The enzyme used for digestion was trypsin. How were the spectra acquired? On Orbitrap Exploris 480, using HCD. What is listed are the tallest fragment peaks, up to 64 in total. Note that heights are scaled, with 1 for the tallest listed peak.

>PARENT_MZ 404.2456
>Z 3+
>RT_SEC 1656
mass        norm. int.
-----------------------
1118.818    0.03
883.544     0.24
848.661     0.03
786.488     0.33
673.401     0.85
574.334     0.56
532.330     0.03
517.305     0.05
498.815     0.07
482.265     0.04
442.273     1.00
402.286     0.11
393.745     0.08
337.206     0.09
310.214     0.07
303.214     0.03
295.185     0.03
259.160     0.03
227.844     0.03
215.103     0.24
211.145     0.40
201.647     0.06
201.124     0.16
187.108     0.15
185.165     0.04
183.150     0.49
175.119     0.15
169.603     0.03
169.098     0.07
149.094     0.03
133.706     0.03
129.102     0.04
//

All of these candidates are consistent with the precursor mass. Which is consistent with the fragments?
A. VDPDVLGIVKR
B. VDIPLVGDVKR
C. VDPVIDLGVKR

It is B, VDIPLVGDVKR. Matches (b and y ions) = 6 for A, 15 for B and 6 for C.

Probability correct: 0.99
Assigned peaks: y1 175.119, IP-CO internal 183.150, a2 187.108, y3++ 201.647, IP internal 211.145, b2 215.103, y4++ 259.160, y8+++ 295.185, y2 303.214, PLV internal 310.214, y6++ 337.206, y7++ 393.745, y3 402.286, y8++ 442.273, PLVGD internal 482.265, y9++ 498.815, y4 517.305, y5 574.334, y6 673.401, y7 786.488, y8 883.544